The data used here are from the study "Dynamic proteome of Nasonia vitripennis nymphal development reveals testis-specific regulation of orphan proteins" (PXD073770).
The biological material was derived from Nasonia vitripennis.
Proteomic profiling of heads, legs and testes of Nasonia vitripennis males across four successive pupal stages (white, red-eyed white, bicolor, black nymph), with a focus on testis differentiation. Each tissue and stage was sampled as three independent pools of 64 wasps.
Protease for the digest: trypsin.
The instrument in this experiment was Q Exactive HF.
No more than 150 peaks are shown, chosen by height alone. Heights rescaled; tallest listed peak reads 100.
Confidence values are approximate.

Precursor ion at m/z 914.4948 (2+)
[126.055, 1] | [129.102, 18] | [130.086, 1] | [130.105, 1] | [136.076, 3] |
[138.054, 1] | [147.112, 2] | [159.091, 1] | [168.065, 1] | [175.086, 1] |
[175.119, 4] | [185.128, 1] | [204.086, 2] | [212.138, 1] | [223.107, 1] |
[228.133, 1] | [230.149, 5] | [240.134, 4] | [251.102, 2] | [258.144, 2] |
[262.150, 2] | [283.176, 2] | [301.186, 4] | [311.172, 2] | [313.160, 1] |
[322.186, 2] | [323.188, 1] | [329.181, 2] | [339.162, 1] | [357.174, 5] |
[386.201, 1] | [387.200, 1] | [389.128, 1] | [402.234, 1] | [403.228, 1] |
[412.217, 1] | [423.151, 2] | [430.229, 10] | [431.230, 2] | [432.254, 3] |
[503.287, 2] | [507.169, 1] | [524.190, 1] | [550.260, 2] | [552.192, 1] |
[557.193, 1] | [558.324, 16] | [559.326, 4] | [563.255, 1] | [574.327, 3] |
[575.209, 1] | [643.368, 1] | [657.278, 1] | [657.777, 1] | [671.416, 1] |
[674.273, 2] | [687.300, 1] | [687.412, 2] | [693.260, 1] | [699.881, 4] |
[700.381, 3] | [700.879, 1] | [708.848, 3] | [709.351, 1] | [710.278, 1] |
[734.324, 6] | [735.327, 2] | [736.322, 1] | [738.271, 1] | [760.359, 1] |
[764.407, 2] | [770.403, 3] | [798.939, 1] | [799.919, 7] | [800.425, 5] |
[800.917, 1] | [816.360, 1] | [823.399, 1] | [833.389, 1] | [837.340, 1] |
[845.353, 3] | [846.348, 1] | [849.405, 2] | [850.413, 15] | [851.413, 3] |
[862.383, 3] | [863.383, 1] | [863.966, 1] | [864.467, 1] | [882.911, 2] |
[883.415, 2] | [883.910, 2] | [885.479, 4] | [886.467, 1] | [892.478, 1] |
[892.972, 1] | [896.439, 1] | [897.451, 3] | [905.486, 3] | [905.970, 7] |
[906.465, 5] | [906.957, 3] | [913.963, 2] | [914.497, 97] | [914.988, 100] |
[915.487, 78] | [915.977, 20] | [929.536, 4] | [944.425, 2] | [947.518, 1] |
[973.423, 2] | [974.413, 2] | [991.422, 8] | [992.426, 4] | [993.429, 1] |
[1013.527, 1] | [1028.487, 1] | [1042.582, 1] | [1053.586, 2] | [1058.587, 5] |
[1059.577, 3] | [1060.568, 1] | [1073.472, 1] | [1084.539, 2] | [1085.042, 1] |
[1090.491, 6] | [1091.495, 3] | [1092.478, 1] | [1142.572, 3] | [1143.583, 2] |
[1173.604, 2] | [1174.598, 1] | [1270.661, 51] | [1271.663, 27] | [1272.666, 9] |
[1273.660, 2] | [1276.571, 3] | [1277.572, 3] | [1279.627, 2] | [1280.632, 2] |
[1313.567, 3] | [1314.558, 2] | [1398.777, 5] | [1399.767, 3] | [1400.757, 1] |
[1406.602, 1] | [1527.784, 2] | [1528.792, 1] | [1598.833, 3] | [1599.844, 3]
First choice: TKAEKPDEEILAAGISR
Estimated confidence: 99%
Modified residues: none; Monoisotopic mass: 1826.9738 Da; Mass error: +0.7 ppm; Matched intensity: 45%; Bonds covered: 15 of 16; Precursor neutral mass: 1826.975 Da; Residues the ladder does not order: G14-I15
Ions assigned:
ion	m/z
y1	175.12
internal-LA	185.13
b2-H2O	212.14
b2	230.15
internal-EK-H2O	240.13
internal-EK	258.14
y2	262.15
b3-H2O	283.18
b3	301.19
internal-KAE-H2O	311.17
internal-KAE	329.18
a4	402.23
b4-H2O	412.22
b4	430.23
b4 M+1	431.23
y4	432.25
y5	503.29
b5	558.32
b5 M+1	559.33
y6	574.33
y7	687.41
y13^2+	699.88
y13^2+ M+1	700.38
y13^2+ M+2	700.88
y14^2+	764.41
b7	770.40
y15^2+	799.92
y15^2+ M+1	800.43
y16^2+	863.97
y16^2+ M+1	864.47
parent-H2O^2+	905.49
parent-NH3^2+	905.97
parent-NH3^2+ M+1	906.47
parent^2+	914.50
y9	929.54
b9	1028.49
y10	1058.59
y11	1173.60
y11 M+1	1174.60
y12	1270.66
y12 M+1	1271.66
y12 M+2	1272.67
y12 M+3	1273.66
y14	1527.78
y14 M+1	1528.79
y15	1598.83
y15 M+1	1599.84